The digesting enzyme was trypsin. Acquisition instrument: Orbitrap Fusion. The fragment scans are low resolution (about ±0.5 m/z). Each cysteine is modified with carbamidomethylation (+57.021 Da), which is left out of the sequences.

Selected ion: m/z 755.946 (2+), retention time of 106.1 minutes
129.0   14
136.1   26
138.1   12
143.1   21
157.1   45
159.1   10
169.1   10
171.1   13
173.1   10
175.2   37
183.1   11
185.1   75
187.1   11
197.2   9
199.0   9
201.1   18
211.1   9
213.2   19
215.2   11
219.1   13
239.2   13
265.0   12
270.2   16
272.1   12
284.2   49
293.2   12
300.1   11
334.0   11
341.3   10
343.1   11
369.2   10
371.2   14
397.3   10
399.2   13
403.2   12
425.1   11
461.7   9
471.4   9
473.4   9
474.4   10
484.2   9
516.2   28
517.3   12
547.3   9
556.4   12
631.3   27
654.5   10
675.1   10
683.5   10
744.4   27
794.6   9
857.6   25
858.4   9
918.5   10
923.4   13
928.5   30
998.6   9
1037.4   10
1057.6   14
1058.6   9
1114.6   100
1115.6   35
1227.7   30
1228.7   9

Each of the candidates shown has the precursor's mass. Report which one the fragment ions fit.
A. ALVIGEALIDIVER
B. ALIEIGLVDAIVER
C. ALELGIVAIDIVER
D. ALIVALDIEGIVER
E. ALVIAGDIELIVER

Candidate A, ALVIGEALIDIVER. In terms of matched b and y ions, the counts are 14 for A, 4 for B, 7 for C, 6 for D and 8 for E.

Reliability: 0.99
Assignments:
157.1 → a2
175.2 → y1
185.1 → b2
284.2 → b3
369.2 → a4
397.3 → b4
403.2 → y3
516.2 → y4
517.3 → y4 13C
631.3 → y5
744.4 → y6
857.6 → y7
858.4 → y7 13C
928.5 → y8
1057.6 → y9
1058.6 → y9 13C
1114.6 → y10
1115.6 → y10 13C
1227.7 → y11
1228.7 → y11 13C